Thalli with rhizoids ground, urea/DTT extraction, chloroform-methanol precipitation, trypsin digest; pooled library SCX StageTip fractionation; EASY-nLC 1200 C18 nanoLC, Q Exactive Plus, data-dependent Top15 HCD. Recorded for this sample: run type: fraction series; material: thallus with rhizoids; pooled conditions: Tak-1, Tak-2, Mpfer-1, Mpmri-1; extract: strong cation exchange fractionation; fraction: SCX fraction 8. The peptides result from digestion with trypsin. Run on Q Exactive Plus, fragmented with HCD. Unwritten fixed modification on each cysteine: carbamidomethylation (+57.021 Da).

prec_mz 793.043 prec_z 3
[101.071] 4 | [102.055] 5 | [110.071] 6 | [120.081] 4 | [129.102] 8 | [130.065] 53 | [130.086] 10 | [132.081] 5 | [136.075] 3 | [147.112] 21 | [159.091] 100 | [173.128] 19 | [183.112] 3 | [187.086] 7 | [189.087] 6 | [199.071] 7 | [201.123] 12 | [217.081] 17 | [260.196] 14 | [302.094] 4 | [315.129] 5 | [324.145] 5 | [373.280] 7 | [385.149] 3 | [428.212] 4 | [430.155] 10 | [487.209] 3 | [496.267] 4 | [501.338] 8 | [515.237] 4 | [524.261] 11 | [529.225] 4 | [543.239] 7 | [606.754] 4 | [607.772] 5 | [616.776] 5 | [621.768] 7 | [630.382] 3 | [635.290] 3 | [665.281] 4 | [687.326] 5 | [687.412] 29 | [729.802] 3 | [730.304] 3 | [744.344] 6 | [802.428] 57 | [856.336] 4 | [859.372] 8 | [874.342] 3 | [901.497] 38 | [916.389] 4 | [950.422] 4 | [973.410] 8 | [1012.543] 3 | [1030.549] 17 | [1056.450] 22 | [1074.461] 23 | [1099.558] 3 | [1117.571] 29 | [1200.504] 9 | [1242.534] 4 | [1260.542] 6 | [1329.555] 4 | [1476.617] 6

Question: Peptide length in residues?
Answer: Residues: 21.

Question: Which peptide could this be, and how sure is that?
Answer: TVWHYGN[Deamidated]GGTWSEVDGEQILK
P(correct): 0.99
Close rivals: -

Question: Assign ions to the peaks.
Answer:
- Q immonium, 101.071
- E immonium, 102.055
- H immonium, 110.071
- y1-H2O, 129.102
- y1-NH3, 130.086
- Y immonium, 136.075
- y1, 147.112
- W immonium, 159.091
- a2, 173.128
- b2-H2O, 183.112
- int. SE-CO, 189.087
- int. SE-H2O, 199.071
- b2, 201.123
- int. SE, 217.081
- y2, 260.196
- int. GEQ, 315.129
- int. WH, 324.145
- y3, 373.280
- int. GEQI, 428.212
- int. DGEQ, 430.155
- b9²⁺, 487.209
- a4, 496.267
- y4, 501.338
- b4, 524.261
- b10-NH3²⁺, 529.225
- b11-H2O²⁺, 621.768
- y5, 630.382
- b12-H2O²⁺, 665.281
- b5, 687.326
- b13-H2O²⁺, 729.802
- b13-NH3²⁺, 730.304
- b6, 744.344
- y7, 802.428
- b7, 859.372
- y8, 901.497
- b8, 916.389
- b9, 973.410
- b10-H2O, 1056.450
- b10, 1074.461
- y10-H2O, 1099.558
- y10, 1117.571
- b11-H2O, 1242.534
- b11, 1260.542
- b12-H2O, 1329.555
- b13, 1476.617